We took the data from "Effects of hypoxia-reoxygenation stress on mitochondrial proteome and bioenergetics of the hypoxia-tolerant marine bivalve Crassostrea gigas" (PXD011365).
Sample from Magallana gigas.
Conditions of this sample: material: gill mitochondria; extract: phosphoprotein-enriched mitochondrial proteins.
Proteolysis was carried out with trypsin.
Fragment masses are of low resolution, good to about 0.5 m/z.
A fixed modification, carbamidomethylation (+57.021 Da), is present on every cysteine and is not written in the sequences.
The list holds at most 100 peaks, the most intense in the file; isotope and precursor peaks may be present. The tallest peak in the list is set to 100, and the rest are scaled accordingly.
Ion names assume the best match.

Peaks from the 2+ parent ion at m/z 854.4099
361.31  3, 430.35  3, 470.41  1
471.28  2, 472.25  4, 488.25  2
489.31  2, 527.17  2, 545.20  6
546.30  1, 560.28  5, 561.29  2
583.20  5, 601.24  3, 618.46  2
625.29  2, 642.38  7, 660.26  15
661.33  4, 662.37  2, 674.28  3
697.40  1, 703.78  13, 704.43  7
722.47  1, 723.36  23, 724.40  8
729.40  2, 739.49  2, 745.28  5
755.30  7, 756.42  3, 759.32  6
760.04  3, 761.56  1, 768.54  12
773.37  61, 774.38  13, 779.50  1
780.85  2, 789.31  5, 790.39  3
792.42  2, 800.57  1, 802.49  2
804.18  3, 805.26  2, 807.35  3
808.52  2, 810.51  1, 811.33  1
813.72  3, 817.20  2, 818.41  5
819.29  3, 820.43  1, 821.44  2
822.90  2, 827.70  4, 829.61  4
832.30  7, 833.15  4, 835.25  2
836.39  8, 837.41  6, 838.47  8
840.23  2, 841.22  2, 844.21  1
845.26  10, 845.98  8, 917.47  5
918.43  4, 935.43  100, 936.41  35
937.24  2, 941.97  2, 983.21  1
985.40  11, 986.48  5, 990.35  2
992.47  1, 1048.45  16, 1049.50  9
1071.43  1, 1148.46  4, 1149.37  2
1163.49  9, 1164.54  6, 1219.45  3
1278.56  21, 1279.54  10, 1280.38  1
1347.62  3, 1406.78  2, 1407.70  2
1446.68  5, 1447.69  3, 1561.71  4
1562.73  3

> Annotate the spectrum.
ion	m/z
y8	935.43
b7	773.37
y8 M+1	936.41
y6	723.36
y11	1278.56
y9	1048.45
b6	660.26
y12²⁺	703.78
b7 M+1	774.38
y13²⁺	768.54
b9	985.40
y11 M+1	1279.54
precursor-H2O²⁺	845.26
y9 M+1	1049.50
y10	1163.49
y6 M+1	724.40
y7	838.47
b6-H2O	642.38
b7-H2O	755.30
y10 M+1	1164.54
b5	545.20
y5	560.28
b9 M+1	986.48
y8-H2O	917.47
b13	1446.68
b14	1561.71
y4-NH3	472.25
b10	1148.46
b6 M+1	661.33
b11	1219.45
b14 M+1	1562.73
b12	1347.62
b4	430.35
b13 M+1	1447.69
y3	361.31
y4	489.31
y12	1406.78
b5-H2O	527.17
b10 M+1	1149.37
y5 M+1	561.29
y12 M+1	1407.70
b5 M+1	546.30

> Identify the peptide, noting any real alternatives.
- TAEKDDIPDYAQVDK - 0.99

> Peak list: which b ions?
b4, b5, b6, b7, b9, b10, b11, b12, b13 and b14.

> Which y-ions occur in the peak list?
y3, y4, y5, y6, y7, y8, y9, y10, y11, y12 and y13.